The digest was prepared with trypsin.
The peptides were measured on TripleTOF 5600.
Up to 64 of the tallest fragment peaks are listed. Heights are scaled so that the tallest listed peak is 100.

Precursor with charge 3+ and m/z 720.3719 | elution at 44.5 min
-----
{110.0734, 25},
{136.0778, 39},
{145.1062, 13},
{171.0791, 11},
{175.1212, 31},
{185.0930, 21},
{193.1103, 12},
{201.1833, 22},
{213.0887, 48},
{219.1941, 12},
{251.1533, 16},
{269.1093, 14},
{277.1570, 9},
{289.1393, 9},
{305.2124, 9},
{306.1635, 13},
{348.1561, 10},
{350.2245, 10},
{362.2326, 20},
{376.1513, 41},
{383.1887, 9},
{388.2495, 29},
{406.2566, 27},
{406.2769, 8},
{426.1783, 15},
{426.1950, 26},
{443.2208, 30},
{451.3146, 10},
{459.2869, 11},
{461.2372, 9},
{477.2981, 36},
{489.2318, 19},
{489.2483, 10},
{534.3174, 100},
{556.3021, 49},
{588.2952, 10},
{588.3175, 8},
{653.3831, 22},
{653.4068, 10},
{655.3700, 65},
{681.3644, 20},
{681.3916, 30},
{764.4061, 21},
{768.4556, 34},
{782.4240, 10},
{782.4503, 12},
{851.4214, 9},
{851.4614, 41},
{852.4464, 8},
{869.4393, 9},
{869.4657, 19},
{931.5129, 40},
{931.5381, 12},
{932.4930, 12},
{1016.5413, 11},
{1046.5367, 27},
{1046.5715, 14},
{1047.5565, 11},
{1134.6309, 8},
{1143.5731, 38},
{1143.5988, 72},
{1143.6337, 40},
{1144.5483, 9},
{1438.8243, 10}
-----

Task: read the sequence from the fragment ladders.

The neutral mass calculated from the precursor m/z 720.3719 and charge 3+ is 2158.094 Da.

From a start of water plus a proton (19.018), the y ions read from the C-terminal end:
y1 175.1212: +156.1034 = R
y2 306.1635: +131.0423 = M
y3 443.2208: +137.0573 = H
y4 556.3021: +113.0813 = L/I
y5 655.3700: +99.0679 = V
y6 768.4556: +113.0856 = L/I
y7 931.5129: +163.0573 = Y
y8 1046.5367: +115.0238 = D
y9 1143.5988: +97.0621 = P
From the final y ion to the full peptide (MH+): 1015.50 = an open gap

b series, read from the N-terminus, starting from a proton (1.007):
b1 406.2566: +405.2493 = T with the terminal +304.21
b2 477.2981: +71.0415 = A
b3 534.3174: +57.0193 = G
b4 681.3916: +147.0742 = F
b5 782.4240: +101.0324 = T
b6 869.4657: +87.0417 = S
b7 1016.5413: +147.0756 = F

The peptide comes out as (itraq8)-TAGFTSFPDYLVLHMR, calculated mass 2158.119 Da. The mass differences alone cannot distinguish L from I.

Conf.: high
Fragment ions: 110.0734 -> imm H, 136.0778 -> imm Y, 175.1212 -> y1, 185.0930 -> internal PD-CO, 213.0887 -> internal PD, 269.1093 -> internal HM, 277.1570 -> internal YL, 305.2124 -> cleaved tag, 306.1635 -> y2, 376.1513 -> internal PDY, 406.2566 -> b1, 426.1950 -> y3-NH3, 443.2208 -> y3, 459.2869 -> b2-H2O, 477.2981 -> b2, 489.2318 -> internal PDYL, 534.3174 -> b3, 556.3021 -> y4, 655.3700 -> y5, 681.3916 -> b4, 768.4556 -> y6, 782.4240 -> b5, 851.4614 -> b6-H2O, 869.4657 -> b6, 931.5129 -> y7, 1016.5413 -> b7, 1046.5367 -> y8, 1143.5988 -> y9